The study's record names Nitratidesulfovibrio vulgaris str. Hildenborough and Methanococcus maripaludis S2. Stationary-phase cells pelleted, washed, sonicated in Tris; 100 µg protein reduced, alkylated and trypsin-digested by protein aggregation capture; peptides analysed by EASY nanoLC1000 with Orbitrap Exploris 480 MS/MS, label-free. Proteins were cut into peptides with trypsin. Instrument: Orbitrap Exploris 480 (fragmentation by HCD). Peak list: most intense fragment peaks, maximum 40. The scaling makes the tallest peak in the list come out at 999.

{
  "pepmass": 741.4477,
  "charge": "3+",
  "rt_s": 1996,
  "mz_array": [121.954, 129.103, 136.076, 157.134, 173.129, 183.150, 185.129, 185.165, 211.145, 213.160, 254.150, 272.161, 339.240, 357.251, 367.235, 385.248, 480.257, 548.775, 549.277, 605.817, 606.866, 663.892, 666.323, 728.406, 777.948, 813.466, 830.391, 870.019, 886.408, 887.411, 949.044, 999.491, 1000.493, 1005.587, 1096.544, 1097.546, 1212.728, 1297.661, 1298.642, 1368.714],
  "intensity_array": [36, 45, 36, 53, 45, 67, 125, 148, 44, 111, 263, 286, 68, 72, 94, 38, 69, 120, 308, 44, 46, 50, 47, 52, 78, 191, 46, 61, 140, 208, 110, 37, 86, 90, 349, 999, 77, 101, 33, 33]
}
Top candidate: VIIGTIAVENPEIIKELSKR, probability 0.90
Molecular formula: C100H176N26O30
Precursor mass error: +7.5 ppm
Share of listed intensity explained: 21%
From protein: 1-(5-phosphoribosyl)-5-[(5-phosphoribosylamino)methylideneamino] imidazole-4-carboxamide isomerase (hisA, P62357)
Residues: 100-119
Peaks accounted for:
185.165 a2
213.160 b2
606.866 y10++
663.892 y11++
728.406 y12++
777.948 y13++
813.466 y14++
870.019 y15++
949.044 y17++
1005.587 y18++
1212.728 y10
Likely interfering peptide: IASLPIGYADGFTR, charge 2, m/z 740.90; its peaks: b2 185.129, b3 272.161, b4 385.248, y4 480.257, y6 666.323, y8 886.408, y9 999.491, y10 1096.544